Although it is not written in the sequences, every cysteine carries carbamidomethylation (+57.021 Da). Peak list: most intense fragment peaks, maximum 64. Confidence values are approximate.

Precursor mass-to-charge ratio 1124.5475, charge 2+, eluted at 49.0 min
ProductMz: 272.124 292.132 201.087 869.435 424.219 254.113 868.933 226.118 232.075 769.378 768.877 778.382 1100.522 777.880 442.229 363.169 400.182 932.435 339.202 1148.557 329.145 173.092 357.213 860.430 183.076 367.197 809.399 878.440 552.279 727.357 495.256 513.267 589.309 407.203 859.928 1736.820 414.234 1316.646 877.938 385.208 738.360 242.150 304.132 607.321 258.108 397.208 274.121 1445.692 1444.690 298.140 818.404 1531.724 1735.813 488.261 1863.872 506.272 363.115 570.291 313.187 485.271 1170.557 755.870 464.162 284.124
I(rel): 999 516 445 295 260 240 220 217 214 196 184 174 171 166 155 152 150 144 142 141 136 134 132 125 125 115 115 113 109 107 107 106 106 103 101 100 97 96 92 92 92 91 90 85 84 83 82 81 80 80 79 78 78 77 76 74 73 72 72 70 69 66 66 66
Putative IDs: {"EAALGAGFSDKTPAHTVTMACI": "secure"}
Error: +6.3 ppm; Intensity explained: 82%; Cleavages seen: 15 of 21; Observed mass: 2247.080 Da; Order not fixed by the main ion series: E1-A2, D10-T12, P13-A14, V17-T18, C21-I22
Labelled peaks: 173.09 (a2), 183.08 (b2-H2O), 201.09 (b2), 232.08 (int(AC)), 242.15 (int(ALG)), 254.11 (b3-H2O), 272.12 (b3), 274.12 (y2-H2O), 292.13 (y2), 304.13 (int(TMA)), 313.19 (int(AALG)), 357.21 (a4), 363.12 (int(MAC)), 363.17 (y3), 367.20 (b4-H2O), 385.21 (b4), 407.20 (int(TPAH)), 414.23 (a5), 424.22 (b5-H2O), 442.23 (b5), 464.16 (int(TMAC)), 485.27 (a6), 495.26 (b6-H2O), 506.27 (int(PAHTV)), 513.27 (b6), 552.28 (b7-H2O), 570.29 (b7), 607.32 (int(PAHTVT)), 727.36 (b15²⁺), 768.88 (b16-H2O²⁺), 769.38 (b16-H2O²⁺ iso1), 777.88 (b16²⁺), 778.38 (b16²⁺ iso1), 818.40 (b17-H2O²⁺), 868.93 (b18-H2O²⁺), 869.44 (b18-H2O²⁺ iso1), 877.94 (b18²⁺), 878.44 (b18²⁺ iso1), 932.44 (y8), 1100.52 (y10), 1148.56 (b12), 1316.65 (b14), 1444.69 (y13), 1445.69 (y13 iso1), 1531.72 (y14), 1735.81 (y16), 1736.82 (y16 iso1), 1863.87 (y18)

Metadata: The specimen is from Homo sapiens. Fragmentation mode: HCD.